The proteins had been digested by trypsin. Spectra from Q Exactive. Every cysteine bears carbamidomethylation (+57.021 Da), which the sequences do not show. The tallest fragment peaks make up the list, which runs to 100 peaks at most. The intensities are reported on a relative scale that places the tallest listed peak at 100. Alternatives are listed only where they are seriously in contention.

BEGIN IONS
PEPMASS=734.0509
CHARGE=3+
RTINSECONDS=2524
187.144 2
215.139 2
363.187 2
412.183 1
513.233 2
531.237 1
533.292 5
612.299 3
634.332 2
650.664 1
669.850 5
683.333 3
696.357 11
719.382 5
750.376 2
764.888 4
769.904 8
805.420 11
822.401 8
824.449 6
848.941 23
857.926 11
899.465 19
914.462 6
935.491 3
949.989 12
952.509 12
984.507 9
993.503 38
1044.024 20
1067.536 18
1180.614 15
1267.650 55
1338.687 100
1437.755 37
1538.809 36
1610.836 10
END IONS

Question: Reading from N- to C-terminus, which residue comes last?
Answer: Lysine, symbol K.

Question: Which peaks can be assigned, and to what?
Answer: 1338.69 is y12, 1267.65 is y11, 993.50 is y19(2+), 1437.76 is y13, 1538.81 is y14, 848.94 is y16(2+), 1044.02 is y20(2+), 899.47 is y17(2+), 1067.54 is y9, 1180.61 is y10, 949.99 is y18(2+), 952.51 is y8, 805.42 is y15(2+), 696.36 is y6, 984.51 is y19-H2O(2+), 769.90 is y14(2+), 824.45 is y7, 533.29 is y5, 669.85 is y12(2+), 719.38 is y13(2+), 935.49 is y8-NH3, 363.19 is y3, 187.14 is a2, 634.33 is y11(2+), 215.14 is b2

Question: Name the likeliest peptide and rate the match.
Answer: ITSTTSATVASLDQKYGLSEK [0.99]